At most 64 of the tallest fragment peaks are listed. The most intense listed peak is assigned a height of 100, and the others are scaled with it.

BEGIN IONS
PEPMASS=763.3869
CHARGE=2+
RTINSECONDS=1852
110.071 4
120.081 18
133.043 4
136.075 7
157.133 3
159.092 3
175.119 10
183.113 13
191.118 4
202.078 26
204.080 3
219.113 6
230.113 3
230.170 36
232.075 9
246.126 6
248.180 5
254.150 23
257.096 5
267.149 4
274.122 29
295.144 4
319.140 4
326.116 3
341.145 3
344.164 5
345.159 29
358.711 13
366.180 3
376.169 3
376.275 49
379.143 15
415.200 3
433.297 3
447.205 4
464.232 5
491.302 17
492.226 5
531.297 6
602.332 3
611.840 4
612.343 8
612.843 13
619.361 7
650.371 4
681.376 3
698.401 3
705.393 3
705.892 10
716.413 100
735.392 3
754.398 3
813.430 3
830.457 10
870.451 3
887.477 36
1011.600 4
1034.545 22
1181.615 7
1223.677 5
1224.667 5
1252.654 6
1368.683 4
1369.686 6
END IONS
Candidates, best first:
  LC[Carbamidomethyl]AFFGNPQDK[TMT6plex]: 99%
Modifications: carbamidomethylation on C2 and a TMT 6/10/11-plex tag on K11
Elemental formula: C66[13C]4H105N16[15N]O19S
Calculated monoisotopic mass: 1524.7598 Da
Explained intensity: 67%
Source protein: Dihydrofolate synthase/folylpolyglutamate synthase (EU348_18940, A0A411DRZ6)
Residues: 38-48
Neutral mass: 1524.759 Da
Annotation: y4 716.413, y1 376.275, cleaved tag 230.170, y6 887.477, b2 274.122, b3 345.159, y7 1034.545, immonium F 120.081, y2 491.302, int C[Carbamidomethyl]AF 379.143, y5 830.457, int C[Carbamidomethyl]A 232.075, y8 1181.615, y3 619.361, a2 246.126, y9 1252.654, int AF 219.113, a4 464.232, b4 492.226, immonium C(cam) 133.043, int FF 295.144, int FGN 319.140, int AF-CO 191.118, int FF-CO 267.149, int PQD 341.145, int AFF 366.180, int C[Carbamidomethyl]A-CO 204.080, y4-H2O 698.401, y6-NH3 870.451, y5-NH3 813.430, y3-NH3 602.332

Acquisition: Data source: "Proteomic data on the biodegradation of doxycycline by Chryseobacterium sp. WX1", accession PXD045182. The sample comes from Chryseobacterium sp. P567. Conditions of this sample: strain: WX1; material: cells; time: 24 h; medium: doxycycline degradation medium. Proteins were cut into peptides with trypsin. Measured on Orbitrap Exploris 480 (HCD).